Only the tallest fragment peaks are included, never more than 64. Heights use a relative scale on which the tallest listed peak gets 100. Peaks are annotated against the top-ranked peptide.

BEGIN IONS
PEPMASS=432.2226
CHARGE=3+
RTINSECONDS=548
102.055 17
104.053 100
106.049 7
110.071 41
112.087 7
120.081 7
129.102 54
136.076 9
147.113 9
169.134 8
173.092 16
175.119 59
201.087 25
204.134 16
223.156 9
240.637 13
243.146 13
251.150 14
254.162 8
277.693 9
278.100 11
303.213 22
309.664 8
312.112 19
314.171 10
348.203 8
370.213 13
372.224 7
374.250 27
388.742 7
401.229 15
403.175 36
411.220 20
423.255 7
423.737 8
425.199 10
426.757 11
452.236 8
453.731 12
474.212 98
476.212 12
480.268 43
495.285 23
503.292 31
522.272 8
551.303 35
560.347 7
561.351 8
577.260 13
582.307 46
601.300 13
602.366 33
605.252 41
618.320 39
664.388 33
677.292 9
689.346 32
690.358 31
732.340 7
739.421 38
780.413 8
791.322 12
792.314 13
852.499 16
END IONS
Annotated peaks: y1+ +R (175.119), y2+ +K (303.213), y5+ +GLE (602.366), y6+ +H (739.421), y6++ (370.213), y7+ +L (852.499), y7++ (426.757), y8++ +H (495.285), y9++ +C(+71.04) (582.307), a2+ (278.100), int. C(+71.04)HL (425.199), Imm-E (102.055), Imm-M (104.053), Imm-H (110.071), Imm-R-NH3 (112.087)
Top candidate: MC(+71.04)HLHGLEKR
Est. probability: 0.90
Matched intensity: 33%
Bonds covered: 7 of 9
From protein: Xylose isomerase domain protein TIM barrel (Amuc_1679, B2UM53)
Taxon: Akkermansia muciniphila
Measured neutral mass: 1293.646 Da

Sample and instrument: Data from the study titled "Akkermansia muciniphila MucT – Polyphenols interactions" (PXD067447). The biological material was derived from Akkermansia muciniphila ATCC BAA-835. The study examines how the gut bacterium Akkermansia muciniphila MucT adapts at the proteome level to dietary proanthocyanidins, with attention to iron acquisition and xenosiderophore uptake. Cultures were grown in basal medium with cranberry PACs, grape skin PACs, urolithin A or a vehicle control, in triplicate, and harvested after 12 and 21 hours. Experimental condition: strain: MucT (ATCC BAA-835); material: cells; medium: basal medium; treatment: vehicle control; time: 21 h. The protease here was trypsin. Spectra were recorded on Orbitrap Exploris 480 using HCD fragmentation.